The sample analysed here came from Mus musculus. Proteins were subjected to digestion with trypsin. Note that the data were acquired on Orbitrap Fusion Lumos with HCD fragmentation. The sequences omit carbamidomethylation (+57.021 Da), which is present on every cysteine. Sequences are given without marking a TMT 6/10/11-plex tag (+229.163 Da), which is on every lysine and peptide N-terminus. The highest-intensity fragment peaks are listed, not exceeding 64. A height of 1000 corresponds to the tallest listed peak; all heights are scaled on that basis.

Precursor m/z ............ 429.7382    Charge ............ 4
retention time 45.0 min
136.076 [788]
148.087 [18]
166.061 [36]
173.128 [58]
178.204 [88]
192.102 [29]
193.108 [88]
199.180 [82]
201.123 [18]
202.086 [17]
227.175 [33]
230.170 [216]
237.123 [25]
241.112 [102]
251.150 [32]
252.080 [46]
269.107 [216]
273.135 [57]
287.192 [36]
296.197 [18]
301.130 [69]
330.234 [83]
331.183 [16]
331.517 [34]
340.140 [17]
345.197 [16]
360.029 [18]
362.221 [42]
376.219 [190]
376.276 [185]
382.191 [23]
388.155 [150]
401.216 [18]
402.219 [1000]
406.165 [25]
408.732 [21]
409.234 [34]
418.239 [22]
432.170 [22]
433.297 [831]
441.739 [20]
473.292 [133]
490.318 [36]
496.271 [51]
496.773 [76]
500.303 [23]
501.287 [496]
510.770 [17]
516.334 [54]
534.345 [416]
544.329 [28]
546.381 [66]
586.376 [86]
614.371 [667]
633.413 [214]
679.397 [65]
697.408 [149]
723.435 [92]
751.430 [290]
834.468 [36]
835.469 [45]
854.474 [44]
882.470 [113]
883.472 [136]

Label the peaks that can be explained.
136.076	imm(Y)
230.170	cleaved tag
241.112	internal HM-CO
251.150	internal LH
269.107	internal HM
273.135	internal HY-CO
287.192	b1
301.130	internal HY
376.219	b5²⁺
376.276	y1
382.191	internal LHM
402.219	b2
406.165	internal HMH
408.732	y5-H2O²⁺
432.170	internal MHY
433.297	y2
441.739	b6²⁺
473.292	a3
501.287	b3
516.334	y3-H2O
534.345	y3
586.376	a4
614.371	b4
679.397	y4-H2O
697.408	y4
723.435	a5
751.430	b5
834.468	y5
854.474	a6
882.470	b6

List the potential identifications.
GDVLHMHYTGK
Conf.: near certain, 99%

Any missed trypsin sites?
No missed sites.

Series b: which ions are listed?
b1, b2, b3, b4, b5 and b6.

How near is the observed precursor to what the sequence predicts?
Calculated m/z 429.7380 implies an error of +0.4 ppm.